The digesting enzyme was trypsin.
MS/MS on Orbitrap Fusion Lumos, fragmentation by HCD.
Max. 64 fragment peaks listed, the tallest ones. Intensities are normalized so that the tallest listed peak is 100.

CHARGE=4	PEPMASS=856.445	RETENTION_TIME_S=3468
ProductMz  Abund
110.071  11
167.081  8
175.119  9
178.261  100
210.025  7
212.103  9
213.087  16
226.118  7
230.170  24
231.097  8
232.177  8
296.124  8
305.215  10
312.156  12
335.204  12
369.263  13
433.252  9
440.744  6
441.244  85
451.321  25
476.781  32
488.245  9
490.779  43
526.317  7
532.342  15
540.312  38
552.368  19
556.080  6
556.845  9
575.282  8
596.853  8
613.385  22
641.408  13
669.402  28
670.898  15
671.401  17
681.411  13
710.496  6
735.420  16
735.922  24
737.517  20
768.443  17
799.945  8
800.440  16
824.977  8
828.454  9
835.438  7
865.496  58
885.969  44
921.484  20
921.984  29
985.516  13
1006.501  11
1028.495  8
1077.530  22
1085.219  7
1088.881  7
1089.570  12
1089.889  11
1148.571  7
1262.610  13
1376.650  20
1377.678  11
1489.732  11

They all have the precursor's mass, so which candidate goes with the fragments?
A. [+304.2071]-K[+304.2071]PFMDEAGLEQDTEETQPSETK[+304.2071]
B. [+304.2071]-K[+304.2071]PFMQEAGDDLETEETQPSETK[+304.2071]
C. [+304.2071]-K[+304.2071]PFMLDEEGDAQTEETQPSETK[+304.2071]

Best fit: C
The b and y ions that match come to 10 for A, 10 for B and 17 for C.

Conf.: 99%
What each peak is: cleaved tag at 305.22 | b1++ at 369.26 | y5++ at 433.25 | y1 at 451.32 | y2 at 552.37 | b4++ at 556.85 | b5++ at 613.39 | b6++ at 670.90 | b6++ iso1 at 671.40 | y3 at 681.41 | b7++ at 735.42 | b7++ iso1 at 735.92 | b1 at 737.52 | y4 at 768.44 | b8++ at 799.95 | b9++ at 828.45 | y5 at 865.50 | b10++ at 885.97 | b11++ at 921.48 | b11++ iso1 at 921.98 | b12++ at 985.52